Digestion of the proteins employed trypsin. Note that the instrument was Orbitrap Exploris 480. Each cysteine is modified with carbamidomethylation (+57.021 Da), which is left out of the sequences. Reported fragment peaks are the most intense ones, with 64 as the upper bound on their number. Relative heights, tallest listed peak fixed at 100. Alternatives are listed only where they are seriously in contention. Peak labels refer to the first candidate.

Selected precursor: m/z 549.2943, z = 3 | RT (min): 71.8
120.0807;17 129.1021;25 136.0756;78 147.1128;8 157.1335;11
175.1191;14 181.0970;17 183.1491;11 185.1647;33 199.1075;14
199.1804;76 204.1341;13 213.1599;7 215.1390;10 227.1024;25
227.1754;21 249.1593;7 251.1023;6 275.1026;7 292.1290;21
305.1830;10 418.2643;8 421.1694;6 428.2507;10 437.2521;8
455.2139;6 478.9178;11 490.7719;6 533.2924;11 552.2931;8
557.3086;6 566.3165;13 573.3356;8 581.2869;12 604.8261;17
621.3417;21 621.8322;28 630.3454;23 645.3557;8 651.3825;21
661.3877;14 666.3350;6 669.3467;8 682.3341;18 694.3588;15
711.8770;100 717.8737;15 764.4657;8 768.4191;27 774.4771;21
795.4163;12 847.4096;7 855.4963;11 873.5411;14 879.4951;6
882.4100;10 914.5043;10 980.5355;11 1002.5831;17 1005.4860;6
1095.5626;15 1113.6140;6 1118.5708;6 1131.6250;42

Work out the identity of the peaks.
175.12,y1 +R
437.25,y3 +VY
651.38,y5 +TL
764.47,y6 +I
879.50,y7 +D
980.54,y8 +T
490.77,y8(2+)
552.29,b5
666.34,b6 +N
882.41,b8 +TD
120.08,Imm-F
136.08,Imm-Y

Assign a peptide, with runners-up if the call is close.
{"HIGPFNTDITLVYR": "confident, 99%"}

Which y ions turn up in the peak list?
y1, y3, y5, y6, y7 and y8.

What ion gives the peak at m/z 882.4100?
m/z 882.4100 is labelled b8, which refers to the first 8 residues (HIGPFNTD), charge 1+.

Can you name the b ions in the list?
b5, b6 and b8.